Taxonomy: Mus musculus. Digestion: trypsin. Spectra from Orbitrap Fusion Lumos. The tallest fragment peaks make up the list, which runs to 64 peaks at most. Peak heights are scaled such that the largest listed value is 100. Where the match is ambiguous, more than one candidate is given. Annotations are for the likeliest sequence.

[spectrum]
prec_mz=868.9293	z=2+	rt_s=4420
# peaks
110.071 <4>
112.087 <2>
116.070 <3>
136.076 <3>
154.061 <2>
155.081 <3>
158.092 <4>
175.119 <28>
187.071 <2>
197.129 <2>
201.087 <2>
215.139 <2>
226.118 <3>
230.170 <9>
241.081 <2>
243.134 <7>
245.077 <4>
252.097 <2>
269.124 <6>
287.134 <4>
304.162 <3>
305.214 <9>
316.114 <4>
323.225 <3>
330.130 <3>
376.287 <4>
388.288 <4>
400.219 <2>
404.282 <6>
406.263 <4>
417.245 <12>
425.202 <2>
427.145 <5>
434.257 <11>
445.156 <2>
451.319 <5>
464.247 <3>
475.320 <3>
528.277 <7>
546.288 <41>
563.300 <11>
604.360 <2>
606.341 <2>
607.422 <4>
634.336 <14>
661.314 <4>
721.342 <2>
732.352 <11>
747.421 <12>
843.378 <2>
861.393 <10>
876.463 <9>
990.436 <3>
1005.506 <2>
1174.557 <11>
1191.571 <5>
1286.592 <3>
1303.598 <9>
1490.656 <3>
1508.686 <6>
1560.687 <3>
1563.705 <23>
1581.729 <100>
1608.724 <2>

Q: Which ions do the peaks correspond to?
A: 112.087 = immonium R-NH3, 158.092 = y(1)-NH3, 175.119 = y(1), 187.071 = internal-AD, 201.087 = internal-EA, 215.139 = internal-LE-CO, 243.134 = internal-LE, 245.077 = internal-DE, 287.134 = y(2)-NH3, 304.162 = y(2), 305.214 = whole tag, 316.114 = internal-EAD, 330.130 = internal-EEA, 400.219 = y(3)-NH3, 406.263 = a(1), 417.245 = y(3), 434.257 = b(1), 445.156 = internal-EEAD, 528.277 = y(4)-H2O, 546.288 = y(4), 563.300 = b(2), 606.341 = a(3), 634.336 = b(3), 661.314 = y(5), 732.352 = y(6), 747.421 = b(4), 843.378 = y(7)-H2O, 861.393 = y(7), 876.463 = b(5), 990.436 = y(8), 1005.506 = b(6), 1174.557 = y(10), 1191.571 = b(8), 1303.598 = y(11)

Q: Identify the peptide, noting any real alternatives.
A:
1) (tmtpro)-EEALEEADELER (0.99)